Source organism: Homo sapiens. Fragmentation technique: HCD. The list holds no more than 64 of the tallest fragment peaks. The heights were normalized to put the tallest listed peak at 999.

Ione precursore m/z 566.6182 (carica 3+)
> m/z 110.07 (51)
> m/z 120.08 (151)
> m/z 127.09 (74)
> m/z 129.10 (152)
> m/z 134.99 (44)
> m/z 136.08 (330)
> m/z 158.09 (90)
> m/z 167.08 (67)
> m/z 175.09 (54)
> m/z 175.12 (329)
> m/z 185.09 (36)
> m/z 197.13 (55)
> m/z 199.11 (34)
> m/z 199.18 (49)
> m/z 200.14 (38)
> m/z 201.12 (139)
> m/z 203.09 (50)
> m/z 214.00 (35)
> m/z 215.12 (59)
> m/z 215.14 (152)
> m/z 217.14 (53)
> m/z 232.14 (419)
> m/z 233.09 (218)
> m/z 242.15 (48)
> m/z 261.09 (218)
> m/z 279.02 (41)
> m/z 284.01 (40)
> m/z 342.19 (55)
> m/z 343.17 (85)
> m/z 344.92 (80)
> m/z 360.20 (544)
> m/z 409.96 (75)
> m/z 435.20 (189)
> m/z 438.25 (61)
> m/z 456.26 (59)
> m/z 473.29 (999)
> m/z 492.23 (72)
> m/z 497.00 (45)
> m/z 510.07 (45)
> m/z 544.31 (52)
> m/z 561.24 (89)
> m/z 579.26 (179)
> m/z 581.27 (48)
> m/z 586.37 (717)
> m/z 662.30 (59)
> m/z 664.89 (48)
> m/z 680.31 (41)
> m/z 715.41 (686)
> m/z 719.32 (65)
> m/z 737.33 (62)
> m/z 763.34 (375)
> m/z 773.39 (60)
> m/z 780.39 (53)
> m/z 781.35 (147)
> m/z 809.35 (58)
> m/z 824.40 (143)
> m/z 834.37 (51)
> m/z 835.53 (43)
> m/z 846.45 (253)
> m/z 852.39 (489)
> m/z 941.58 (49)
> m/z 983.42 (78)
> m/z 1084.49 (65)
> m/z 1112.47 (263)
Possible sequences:
* RYDGSTTAMEILQGR	almost certain, 99%
PTMs: none | Elemental formula: C70H116N22O25S | Precursor mass error: +7.4 ppm | Share of listed intensity explained: 74% | Taxon: Homo sapiens | Stretches of unproven order: R1-D3
Peak annotations:
mz,ion
175.12,y1
232.14,y2
360.20,y3
473.29,y4
586.37,y5
715.41,y6
846.45,y7
435.20,b3
492.23,b4
579.26,b5
680.31,b6
781.35,b7
852.39,b8
1112.47,b10
158.09,y1-NH3
215.12,y2-NH3
342.19,y3-H2O
343.17,y3-NH3
456.26,y4-NH3
561.24,b5-H2O
662.30,b6-H2O
763.34,b7-H2O
824.40,a8
175.09,int AM-CO
203.09,int AM
242.15,int LQ
261.09,int ME
136.08,immonium Y